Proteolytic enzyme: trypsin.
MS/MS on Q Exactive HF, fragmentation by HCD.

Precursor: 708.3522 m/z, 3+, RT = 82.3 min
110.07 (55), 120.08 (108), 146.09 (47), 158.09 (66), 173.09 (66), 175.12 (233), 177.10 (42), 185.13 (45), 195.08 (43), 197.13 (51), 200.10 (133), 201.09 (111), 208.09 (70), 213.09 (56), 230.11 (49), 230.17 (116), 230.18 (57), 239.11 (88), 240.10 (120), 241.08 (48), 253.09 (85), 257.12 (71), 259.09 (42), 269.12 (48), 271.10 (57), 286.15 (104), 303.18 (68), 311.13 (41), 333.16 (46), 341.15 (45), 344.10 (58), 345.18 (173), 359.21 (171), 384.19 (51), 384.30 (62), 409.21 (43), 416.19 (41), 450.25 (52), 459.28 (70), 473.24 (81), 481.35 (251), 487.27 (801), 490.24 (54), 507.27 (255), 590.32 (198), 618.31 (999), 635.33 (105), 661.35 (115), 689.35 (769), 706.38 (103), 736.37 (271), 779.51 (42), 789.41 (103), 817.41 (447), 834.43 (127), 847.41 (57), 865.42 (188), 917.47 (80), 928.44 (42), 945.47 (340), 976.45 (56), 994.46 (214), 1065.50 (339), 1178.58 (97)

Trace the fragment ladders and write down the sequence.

The neutral mass calculated from the precursor m/z 708.3522 and charge 3+ is 2122.035 Da.

y ions, from the C-terminus, starting at water plus a proton (19.018):
y1 175.12: +156.10 = R
y2 303.18: +128.06 = Q
y3 450.25: +147.07 = F
y4 507.27: +57.02 = G
y5 635.33: +128.06 = Q
y6 736.37: +101.04 = T
y7 865.42: +129.05 = E
y8 994.46: +129.04 = E
y9 1065.50: +71.04 = A
y10 1178.58: +113.08 = L/I
From the final y ion to the full peptide (MH+): 944.46 = an open gap

From a start of one proton (1.007), the b ions read from the N-terminal end:
b1 359.21: +358.20 = E with the terminal +229.16
b2 487.27: +128.06 = Q
b3 618.31: +131.04 = M
b4 689.35: +71.04 = A
b5 817.41: +128.06 = Q
b6 945.47: +128.06 = Q

The peptide in the match is [+229.1629]-EQMAQQLAEETQGFQR, at 2122.032 Da by calculation. The steps do not tell L from I, so the letters chosen there are not shown by the ladders.

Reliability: 99%
Peak annotations: 120.08 imm(F); 158.09 y1-NH3; 173.09 int(AE-CO); 175.12 y1; 185.13 int(LA); 200.10 int(AQ); 201.09 int(AE); 230.11 int(TQ); 230.17 tag ion; 241.08 int(EE-H2O); 257.12 int(QQ); 259.09 int(EE); 286.15 y2-NH3; 303.18 y2; 333.16 int(QGF); 359.21 b1; 450.25 y3; 459.28 a2; 487.27 b2; 490.24 y4-NH3; 507.27 y4; 590.32 a3; 618.31 b3; 635.33 y5; 661.35 a4; 689.35 b4; 736.37 y6; 789.41 a5; 817.41 b5; 847.41 y7-H2O; 865.42 y7; 917.47 a6; 928.44 b6-NH3; 945.47 b6; 976.45 y8-H2O; 994.46 y8; 1065.50 y9; 1178.58 y10